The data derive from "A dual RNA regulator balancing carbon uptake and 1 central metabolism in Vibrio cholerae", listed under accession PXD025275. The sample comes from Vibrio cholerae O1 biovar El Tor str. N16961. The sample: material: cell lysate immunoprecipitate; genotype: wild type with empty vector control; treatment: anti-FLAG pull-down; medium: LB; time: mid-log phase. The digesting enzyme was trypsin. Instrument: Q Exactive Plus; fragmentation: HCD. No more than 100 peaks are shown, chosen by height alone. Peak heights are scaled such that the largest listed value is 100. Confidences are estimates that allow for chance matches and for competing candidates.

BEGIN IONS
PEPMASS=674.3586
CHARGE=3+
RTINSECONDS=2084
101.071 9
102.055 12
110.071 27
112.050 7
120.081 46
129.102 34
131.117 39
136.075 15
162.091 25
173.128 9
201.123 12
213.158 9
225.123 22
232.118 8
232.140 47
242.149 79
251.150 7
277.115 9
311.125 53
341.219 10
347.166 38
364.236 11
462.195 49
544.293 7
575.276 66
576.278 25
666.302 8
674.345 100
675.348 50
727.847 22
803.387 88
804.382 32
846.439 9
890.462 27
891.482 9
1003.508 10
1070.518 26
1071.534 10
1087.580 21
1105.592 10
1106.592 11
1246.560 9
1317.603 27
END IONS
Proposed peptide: IQVILHADQSLEVIDDGR
P(correct): 99%
Chemical formula: C87H145N25O30
Calculated mass: 2020.0589 Da
Error: -2.4 ppm
Share of listed intensity explained: 57%
Bond coverage: 11 of 17
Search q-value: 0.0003
Protein's organism: Vibrio cholerae
Neutral mass: 2020.054 Da
Matched peaks:
101.071 immonium Q
102.055 immonium E
110.071 immonium H
173.128 int. SL-CO
201.123 int. SL
213.158 int. VI
225.123 b2-NH3
232.140 y2
242.149 b2
251.150 int. LH
341.219 b3
347.166 y3
364.236 int. ILH
462.195 y4
544.293 b10-H2O²⁺
575.276 y5
576.278 y5 iso1
727.847 y13²⁺
803.387 y7
890.462 y16²⁺
1003.508 y9
1087.580 b10-H2O
1105.592 b10
1106.592 b10 iso1
1317.603 y12